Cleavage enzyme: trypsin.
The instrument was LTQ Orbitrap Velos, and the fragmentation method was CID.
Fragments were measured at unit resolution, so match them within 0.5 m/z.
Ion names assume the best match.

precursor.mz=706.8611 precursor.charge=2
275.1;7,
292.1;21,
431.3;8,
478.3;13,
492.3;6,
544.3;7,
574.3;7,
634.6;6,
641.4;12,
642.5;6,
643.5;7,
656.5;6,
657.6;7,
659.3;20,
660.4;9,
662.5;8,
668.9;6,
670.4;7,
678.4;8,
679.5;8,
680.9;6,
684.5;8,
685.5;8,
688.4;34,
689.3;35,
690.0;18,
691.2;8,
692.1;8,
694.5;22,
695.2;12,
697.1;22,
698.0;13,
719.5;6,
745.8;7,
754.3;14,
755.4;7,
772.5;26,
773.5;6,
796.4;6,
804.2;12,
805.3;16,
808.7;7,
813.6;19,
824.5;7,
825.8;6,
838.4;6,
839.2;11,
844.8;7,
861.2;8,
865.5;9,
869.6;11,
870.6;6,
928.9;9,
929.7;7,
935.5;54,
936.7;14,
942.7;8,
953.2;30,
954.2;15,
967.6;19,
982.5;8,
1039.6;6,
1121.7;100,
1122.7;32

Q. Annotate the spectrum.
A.
431.3 → y4
544.3 → y5
659.3 → y6
772.5 → y7
935.5 → y8
1121.7 → y9
292.1 → b2
478.3 → b3
754.3 → b5
869.6 → b6
982.5 → b7
1039.6 → b8
275.1 → b2-NH3
641.4 → b4 or y6-H2O
660.4 → y6 13C
773.5 → y7 13C
870.6 → b6 13C
936.7 → y8 13C
1122.7 → y9 13C

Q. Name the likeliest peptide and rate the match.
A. YQWYIDLGINK - 0.99

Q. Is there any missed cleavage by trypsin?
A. Zero missed sites.

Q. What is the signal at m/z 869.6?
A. At m/z 869.6: b6, corresponding to the first 6 residues (YQWYID), charge 1+.

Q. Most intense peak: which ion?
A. What appears at m/z 1121.7 is y9, namely the last 9 residues (WYIDLGINK), charge 1+.

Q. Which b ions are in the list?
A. b2, b3, b5, b6, b7 and b8.